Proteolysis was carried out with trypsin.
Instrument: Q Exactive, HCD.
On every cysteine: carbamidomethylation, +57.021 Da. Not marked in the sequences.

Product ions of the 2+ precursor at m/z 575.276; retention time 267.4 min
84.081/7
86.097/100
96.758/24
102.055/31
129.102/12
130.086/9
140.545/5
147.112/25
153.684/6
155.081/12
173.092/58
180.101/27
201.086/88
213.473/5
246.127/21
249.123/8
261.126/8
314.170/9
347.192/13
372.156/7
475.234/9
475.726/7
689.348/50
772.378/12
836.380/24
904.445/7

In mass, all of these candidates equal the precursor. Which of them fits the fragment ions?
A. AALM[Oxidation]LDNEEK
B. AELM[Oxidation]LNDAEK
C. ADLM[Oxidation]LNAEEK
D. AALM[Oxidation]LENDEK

Answer: B

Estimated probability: 99%
Annotation: 147.112 (y(1) +K), 347.192 (y(3) +AE), 689.348 (y(6) +LND), 836.380 (y(7) +M[Oxidation]), 475.234 (y(8)^2 +L), 201.086 (b(2) +AE), 314.170 (b(3) +L), 129.102 (y(1)-H2O), 130.086 (y(1)-NH3), 772.378 (y(7)-CH4SO), 173.092 (a(2)), 261.126 (internal LM[Oxidation]), 84.081 (imm K-NH3), 86.097 (imm L/I), 102.055 (imm E)